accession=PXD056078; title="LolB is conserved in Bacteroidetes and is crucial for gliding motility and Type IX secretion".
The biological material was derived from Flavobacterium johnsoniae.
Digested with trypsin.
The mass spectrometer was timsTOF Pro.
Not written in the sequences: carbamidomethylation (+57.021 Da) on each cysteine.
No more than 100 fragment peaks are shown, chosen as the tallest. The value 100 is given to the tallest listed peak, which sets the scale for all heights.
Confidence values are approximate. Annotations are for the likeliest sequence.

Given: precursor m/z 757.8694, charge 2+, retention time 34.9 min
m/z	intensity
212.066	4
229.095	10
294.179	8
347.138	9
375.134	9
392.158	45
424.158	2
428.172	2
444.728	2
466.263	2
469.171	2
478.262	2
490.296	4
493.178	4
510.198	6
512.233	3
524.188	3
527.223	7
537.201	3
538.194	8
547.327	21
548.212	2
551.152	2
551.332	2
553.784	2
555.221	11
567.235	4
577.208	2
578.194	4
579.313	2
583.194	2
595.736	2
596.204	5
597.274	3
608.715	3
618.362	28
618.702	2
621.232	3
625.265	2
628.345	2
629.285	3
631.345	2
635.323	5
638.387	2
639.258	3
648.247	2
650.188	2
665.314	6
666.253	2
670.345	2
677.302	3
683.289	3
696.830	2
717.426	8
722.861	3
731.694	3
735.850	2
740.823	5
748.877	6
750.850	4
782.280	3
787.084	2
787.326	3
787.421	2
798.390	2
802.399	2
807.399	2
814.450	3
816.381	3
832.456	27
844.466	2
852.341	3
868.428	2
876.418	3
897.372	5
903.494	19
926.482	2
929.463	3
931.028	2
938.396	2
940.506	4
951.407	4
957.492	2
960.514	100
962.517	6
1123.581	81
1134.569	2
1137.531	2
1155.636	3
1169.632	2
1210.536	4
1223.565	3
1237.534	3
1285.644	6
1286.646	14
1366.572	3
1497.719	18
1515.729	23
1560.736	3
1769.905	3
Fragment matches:
294.179	y2
490.296	y4
547.327	y5
618.362	y6
717.426	y7
832.456	y8
903.494	y9
960.514	y10
1123.581	y11
1286.646	y12
229.095	b2
392.158	b3
555.221	b4
683.289	b6
897.372	b8
814.450	y8-H2O
553.784	y11-NH3^2
635.323	y12-NH3^2
212.066	b2-NH3
375.134	b3-NH3
537.201	b4-H2O
538.194	b4-NH3
666.253	b6-NH3
527.223	a4
Rank 1: NNYYGADVAGPVFK
Confidence: near certain, 99%
Lower-ranked matches: nothing close
Mods: none
Elemental formula: C70H99N17O21
Calculated monoisotopic mass: 1513.7201 Da
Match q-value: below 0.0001
Neutral mass: 1513.724 Da